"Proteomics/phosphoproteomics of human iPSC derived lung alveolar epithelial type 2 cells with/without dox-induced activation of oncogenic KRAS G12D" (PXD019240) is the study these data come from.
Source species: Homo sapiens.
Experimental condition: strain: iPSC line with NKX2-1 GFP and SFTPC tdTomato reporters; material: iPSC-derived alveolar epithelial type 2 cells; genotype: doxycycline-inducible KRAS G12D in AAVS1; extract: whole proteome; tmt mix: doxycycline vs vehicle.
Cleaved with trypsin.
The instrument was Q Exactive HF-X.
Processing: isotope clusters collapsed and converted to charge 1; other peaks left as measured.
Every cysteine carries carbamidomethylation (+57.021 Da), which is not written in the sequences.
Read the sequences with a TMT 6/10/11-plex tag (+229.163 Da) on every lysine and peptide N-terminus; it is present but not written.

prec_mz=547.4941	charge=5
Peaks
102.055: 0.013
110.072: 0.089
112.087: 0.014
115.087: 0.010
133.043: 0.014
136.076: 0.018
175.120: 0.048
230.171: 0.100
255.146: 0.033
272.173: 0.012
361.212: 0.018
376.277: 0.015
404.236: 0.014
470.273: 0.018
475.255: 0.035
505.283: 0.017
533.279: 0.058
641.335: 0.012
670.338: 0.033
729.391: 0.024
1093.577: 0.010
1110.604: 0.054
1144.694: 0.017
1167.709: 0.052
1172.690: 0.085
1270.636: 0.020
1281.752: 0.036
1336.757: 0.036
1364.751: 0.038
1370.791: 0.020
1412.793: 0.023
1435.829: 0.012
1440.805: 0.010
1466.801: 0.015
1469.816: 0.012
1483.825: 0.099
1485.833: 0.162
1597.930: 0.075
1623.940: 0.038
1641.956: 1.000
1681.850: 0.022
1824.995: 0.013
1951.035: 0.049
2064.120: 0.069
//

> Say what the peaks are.
175.12 y1
729.39 y6
1110.60 y9
1270.64 y10
1681.85 y14
1951.04 y16
2064.12 y17
404.24 b2
533.28 b3
670.34 b4
1364.75 b10
1093.58 y9-NH3
505.28 a3
1336.76 a10
102.06 E immonium
110.07 H immonium
112.09 R-NH3 immonium
133.04 C(cam) immonium
230.17 whole tag

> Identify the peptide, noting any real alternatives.
SSEHLLRPSQVCPQRPLSQER
How sure: 99%
Other contenders: none found

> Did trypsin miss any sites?
No site was missed.

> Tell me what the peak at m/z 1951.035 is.
The ion y16 accounts for m/z 1951.035: the last 16 residues (LRPSQVCPQRPLSQER), charge 1+.